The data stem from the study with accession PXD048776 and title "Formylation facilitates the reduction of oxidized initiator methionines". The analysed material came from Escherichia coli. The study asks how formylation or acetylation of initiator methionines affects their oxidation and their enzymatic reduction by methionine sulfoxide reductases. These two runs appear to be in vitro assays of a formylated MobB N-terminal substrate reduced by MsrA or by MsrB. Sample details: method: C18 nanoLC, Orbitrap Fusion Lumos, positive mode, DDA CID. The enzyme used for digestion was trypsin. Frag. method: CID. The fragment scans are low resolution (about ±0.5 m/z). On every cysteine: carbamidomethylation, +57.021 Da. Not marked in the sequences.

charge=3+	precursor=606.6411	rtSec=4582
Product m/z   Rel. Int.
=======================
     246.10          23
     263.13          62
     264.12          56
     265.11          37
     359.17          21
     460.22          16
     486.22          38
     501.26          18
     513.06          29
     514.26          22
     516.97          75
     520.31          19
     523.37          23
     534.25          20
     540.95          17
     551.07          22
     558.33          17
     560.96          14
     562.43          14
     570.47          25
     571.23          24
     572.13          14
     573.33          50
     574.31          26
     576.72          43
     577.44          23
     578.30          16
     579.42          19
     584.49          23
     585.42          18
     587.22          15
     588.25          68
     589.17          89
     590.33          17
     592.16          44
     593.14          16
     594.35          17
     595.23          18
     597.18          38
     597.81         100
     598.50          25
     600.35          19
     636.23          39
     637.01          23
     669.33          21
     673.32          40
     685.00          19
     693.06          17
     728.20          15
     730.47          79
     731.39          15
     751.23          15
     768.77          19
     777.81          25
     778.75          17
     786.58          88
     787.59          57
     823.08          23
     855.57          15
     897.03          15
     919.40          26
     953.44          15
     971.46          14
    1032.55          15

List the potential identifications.
  VM[+15.9949]M[+15.9949]IDEPAILDQAIAR, very high

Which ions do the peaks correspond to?
246.10: y2, 359.17: y3, 558.33: y5, 673.32: y6, 486.22: y9^2+, 534.25: y10^2+, 751.23: b6, 919.40: b8, 460.22: b8^2+, 1032.55: b9, 516.97: b9^2+, 573.33: b10^2+, 730.47: b13^2+, 786.58: y7 or y14^2+

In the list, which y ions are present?
y2, y3, y5, y6, y9 and y10.

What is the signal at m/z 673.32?
mz=673.32; ion=y6; description=the last 6 residues (DQAIAR), charge 1+

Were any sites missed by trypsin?
Zero missed sites.